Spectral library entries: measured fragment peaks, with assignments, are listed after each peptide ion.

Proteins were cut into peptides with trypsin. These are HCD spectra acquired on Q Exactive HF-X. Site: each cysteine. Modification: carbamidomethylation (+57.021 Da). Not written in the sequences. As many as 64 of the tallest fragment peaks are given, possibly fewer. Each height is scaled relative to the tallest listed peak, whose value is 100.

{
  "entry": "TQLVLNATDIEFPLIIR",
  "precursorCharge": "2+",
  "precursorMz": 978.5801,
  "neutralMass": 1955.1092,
  "mzs": [119.083,120.082,129.104,157.099,175.122,185.167,195.078,213.162,228.138,230.117,246.159,285.158,288.207,300.928,343.202,344.201,347.208,387.169,401.223,401.288,414.277,419.570,424.265,429.214,442.273,485.317,494.279,498.234,508.221,526.232,555.359,593.345,611.433,639.316,656.342,740.424,758.505,853.515,854.508,887.548,888.568,933.481,960.538,968.523,970.540,1000.632,1039.572,1040.562,1053.470,1115.652,1186.635,1188.658,1216.710,1287.752,1300.685,1384.796,1401.796,1413.763,1414.744,1514.869,1584.818,1613.903,1614.941,1727.990],
  "intensities": [8,6,8,10,19,6,7,10,8,90,6,6,13,28,100,15,16,9,7,7,10,11,7,7,33,6,32,9,8,16,10,18,34,10,9,27,27,21,11,22,11,7,7,16,9,22,40,19,9,17,24,8,44,27,54,6,48,16,16,35,10,7,9,8],
  "annotation": ["","Imm-F","","","y1","int LV-28","","int LV","","b2","","","y2","","b3","","","","","y3","a4","","b4-18","","b4","","","","","","b5","","y5","","","","y6","","","y7","","","","","","y8","","","","y9","","","y10","y11","","","y12","","","y13","","","",""]
}
Reliability: near certain, 99%

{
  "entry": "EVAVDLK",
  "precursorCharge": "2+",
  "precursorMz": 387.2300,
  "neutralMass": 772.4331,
  "mzs": [102.057,104.055,120.083,129.104,130.052,130.089,136.078,139.023,141.019,143.120,147.115,155.120,158.095,169.063,169.136,171.115,175.122,183.116,187.074,187.147,193.100,197.131,199.183,200.142,201.072,201.090,201.126,211.111,218.099,228.137,229.068,229.120,243.138,246.094,246.184,260.201,269.128,270.112,282.150,286.144,287.140,298.107,304.166,305.668,314.158,316.118,323.139,355.699,359.179,375.229,400.226,417.252,427.243,447.308,474.298,530.337,545.337,558.342,574.382,576.351,610.327,627.355,644.382,689.439],
  "intensities": [15,91,6,27,5,13,7,8,6,21,37,5,5,11,15,12,55,82,8,10,10,6,5,12,22,19,39,11,6,7,18,6,7,50,5,48,5,7,7,25,10,15,36,6,15,6,11,5,5,41,6,73,10,5,19,85,56,9,5,9,4,32,100,5],
  "annotation": ["a1","","","y1-18","","y1-17","","","","","y1","","","","","","","","","","","","","","","","a2","b2-18","","","","b2","","","","y2","","","b3-18","int AVD","","","","","","","","","","y3","","","","","y4","","y5","","","","","","",""]
}
Reliability: near certain, 99%